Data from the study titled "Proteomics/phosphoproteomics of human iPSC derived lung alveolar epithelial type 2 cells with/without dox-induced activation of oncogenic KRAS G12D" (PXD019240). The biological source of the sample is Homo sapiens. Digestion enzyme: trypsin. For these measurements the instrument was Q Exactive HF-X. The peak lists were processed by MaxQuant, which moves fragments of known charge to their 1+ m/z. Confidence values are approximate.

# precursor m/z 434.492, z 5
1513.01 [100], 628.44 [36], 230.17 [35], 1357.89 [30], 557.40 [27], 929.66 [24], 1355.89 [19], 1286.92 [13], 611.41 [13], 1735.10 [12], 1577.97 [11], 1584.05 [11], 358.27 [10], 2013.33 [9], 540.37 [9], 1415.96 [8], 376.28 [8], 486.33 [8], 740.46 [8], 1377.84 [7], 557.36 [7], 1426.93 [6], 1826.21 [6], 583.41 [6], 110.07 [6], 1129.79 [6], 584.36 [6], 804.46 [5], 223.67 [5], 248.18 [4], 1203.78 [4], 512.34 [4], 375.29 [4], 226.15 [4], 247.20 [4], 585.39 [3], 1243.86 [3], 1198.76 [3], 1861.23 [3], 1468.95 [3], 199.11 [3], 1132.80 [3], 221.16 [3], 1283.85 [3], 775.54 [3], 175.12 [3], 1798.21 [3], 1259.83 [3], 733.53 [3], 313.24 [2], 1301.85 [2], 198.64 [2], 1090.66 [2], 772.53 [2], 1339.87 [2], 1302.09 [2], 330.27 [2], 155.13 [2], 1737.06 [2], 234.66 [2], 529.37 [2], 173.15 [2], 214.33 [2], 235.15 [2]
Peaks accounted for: 376.28 y1; 733.53 y2; 929.66 y4; 1286.92 y5; 1415.96 y6; 1513.01 y7; 1584.05 y8; 358.27 b1; 486.33 b2; 585.39 b3; 234.66 b2-18^2+; 235.15 b2-17^2+; 330.27 a1; 557.40 a3; 584.36 internal PEK[+229.1629]; 230.17 tag ion
ID: [+229.1629]-KQVAPEK[+229.1629]PVK[+229.1629]K[+229.1629] [fairly high, 90%]; else K[+229.1629]QVAPEK[+229.1629]PVK[+229.1629]K[+229.1629] [very low, 5%]
The site of the modification is ambiguous.
Calculated monoisotopic mass: 2167.4228 Da | Explained intensity: 48% | Precursor neutral mass: 2167.424 Da